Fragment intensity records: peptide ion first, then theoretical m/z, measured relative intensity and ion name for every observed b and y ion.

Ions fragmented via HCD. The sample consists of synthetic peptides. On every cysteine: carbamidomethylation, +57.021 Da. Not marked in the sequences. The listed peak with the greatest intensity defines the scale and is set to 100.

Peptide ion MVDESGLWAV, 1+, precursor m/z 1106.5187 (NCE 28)
231.116[8%](b2)  346.143[19%](b3)  375.203[31%](y3)
475.186[22%](b4)  562.218[11%](b5)  619.239[51%](b6)
732.323[100%](b7)  918.403[94%](b8)  989.440[85%](b9)

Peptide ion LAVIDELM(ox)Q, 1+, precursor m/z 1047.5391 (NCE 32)
147.076[7%](y1)  185.128[23%](b2)  284.197[62%](b3)
294.112[100%](y2)  397.281[14%](b4)  407.196[38%](y3)
512.308[18%](b5)  641.350[63%](b6)  754.435[17%](b7)

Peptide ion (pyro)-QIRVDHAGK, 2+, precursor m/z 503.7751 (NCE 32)
147.113[27%](y1)  204.134[58%](y2)  275.171[52%](y3)
366.693[88%](b6++)  381.224[8%](b3)  402.212[20%](b7++)
412.230[48%](y4)  430.722[33%](b8++)  480.293[10%](b4)
527.257[9%](y5)  595.320[100%](b5)  732.379[53%](b6)
803.416[29%](b7)  860.437[16%](b8)

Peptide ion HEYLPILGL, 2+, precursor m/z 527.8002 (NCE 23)
132.102[10%](y1)  189.123[46%](y2)  267.109[2%](b2)
302.207[26%](y3)  320.658[19%](b5++)  377.200[7%](b6++)
430.172[3%](b3)  433.742[16%](b7++)  462.253[11%](b8++)
512.344[5%](y5)  543.256[24%](b4)  640.309[5%](b5)
753.393[100%](b6)  866.477[51%](b7)  923.499[19%](b8)

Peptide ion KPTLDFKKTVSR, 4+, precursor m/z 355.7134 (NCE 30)
175.119[20%](y1)  226.155[29%](b2)  231.637[3%](y4++)
262.151[72%](y2)  289.180[55%](y7+++)  295.685[9%](y5++)
327.203[13%](b3)  359.732[41%](y6++)  361.219[37%](y3)
415.742[7%](b7++)  431.250[21%](y11+++)  433.266[50%](y7++)
462.267[100%](y4)  490.780[33%](y8++)  547.322[25%](y9++)
555.314[22%](b5)  590.362[79%](y5)  597.846[54%](y10++)
718.457[12%](y6)  865.525[9%](y7)  980.552[11%](y8)

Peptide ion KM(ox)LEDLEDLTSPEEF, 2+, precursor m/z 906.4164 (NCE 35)
166.086[46%](y1)  276.138[9%](b2)  295.129[12%](y2)
389.222[7%](b3)  424.171[7%](y3)  495.726[5%](b8++)
518.264[12%](b4)  521.224[100%](y4)  552.268[4%](b9++)
608.256[22%](y5)  633.291[15%](b5)  746.375[14%](b6)
875.418[16%](b7)  990.445[35%](b8)  1103.529[12%](b9)
1204.577[6%](b10)  1291.609[9%](b11)

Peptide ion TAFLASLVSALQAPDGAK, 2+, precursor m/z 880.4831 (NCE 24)
147.113[4%](y1)  173.092[4%](b2)  275.171[4%](y3)
320.160[24%](b3)  390.198[1%](y4)  433.245[12%](b4)
487.251[46%](y5)  504.282[17%](b5)  558.288[42%](y6)
585.330[1%](y12++)  591.314[10%](b6)  686.347[18%](y7)
704.398[17%](b7)  720.906[1%](y15++)  794.441[3%](y16++)
799.431[39%](y8)  803.466[23%](b8)  870.468[35%](y9)
890.498[7%](b9)  957.500[100%](y10)  961.535[5%](b10)
1056.568[82%](y11)  1074.619[9%](b11)  1169.652[21%](y12)
1202.678[4%](b12)  1256.684[45%](y13)  1273.715[10%](b13)
1327.722[26%](y14)  1440.806[5%](y15)

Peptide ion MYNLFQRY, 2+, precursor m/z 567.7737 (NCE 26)
182.081[12%](y1)  295.111[26%](b2)  338.182[8%](y2)
409.154[32%](b3)  420.722[1%](y6++)  466.241[19%](y3)
502.253[6%](y7++)  522.238[7%](b4)  613.309[60%](y4)
669.307[2%](b5)  726.393[29%](y5)  840.436[100%](y6)
1003.500[25%](y7)

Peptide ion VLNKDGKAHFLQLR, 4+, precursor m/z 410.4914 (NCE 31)
175.119[30%](y1)  213.160[11%](b2)  288.203[18%](y2)
314.177[2%](b6++)  338.711[4%](y5++)  357.214[9%](y9+++)
407.240[20%](y6++)  416.262[53%](y3)  438.254[12%](y11+++)
442.759[16%](y7++)  476.269[100%](y12+++)  482.272[4%](b9++)
488.949[5%](b13+++)  513.963[61%](y13+++)  529.346[66%](y4)
535.317[11%](y9++)  592.830[69%](y10++)  627.346[4%](b6)
656.878[16%](y11++)  676.414[85%](y5)  713.899[63%](y12++)
813.473[40%](y6)  884.510[36%](y7)

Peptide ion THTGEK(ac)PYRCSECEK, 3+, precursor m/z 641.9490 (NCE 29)
147.113[6%](y1)  239.114[59%](b2)  276.155[2%](y2)
340.162[8%](b3)  436.186[5%](y3)  614.758[5%](y9++)
696.331[2%](b6)  699.811[11%](y10++)  744.830[3%](b12++)
764.332[2%](y11++)  792.843[34%](y12++)  812.291[2%](y6)
824.846[2%](b13++)  843.367[100%](y13++)  889.367[2%](b14++)
1228.509[5%](y9)

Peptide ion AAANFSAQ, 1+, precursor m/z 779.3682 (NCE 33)
143.081[64%](b2)  147.076[91%](y1)  214.119[50%](b3)
218.114[78%](y2)  305.146[43%](y3)  328.162[100%](b4)
452.214[34%](y4)  475.230[98%](b5)  562.262[28%](b6)
633.299[19%](b7)

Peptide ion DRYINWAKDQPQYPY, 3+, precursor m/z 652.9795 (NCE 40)
182.081[9%](y1)  272.135[6%](b2)  279.134[100%](y2)
435.199[5%](b3)  442.197[5%](y3)  548.283[8%](b4)
581.786[6%](b9++)  645.815[6%](b10++)  662.326[17%](b5)
694.341[2%](b11++)  758.371[2%](b12++)  848.405[10%](b6)
919.442[17%](b7)  1047.537[4%](b8)  1162.564[6%](b9)
1290.623[3%](b10)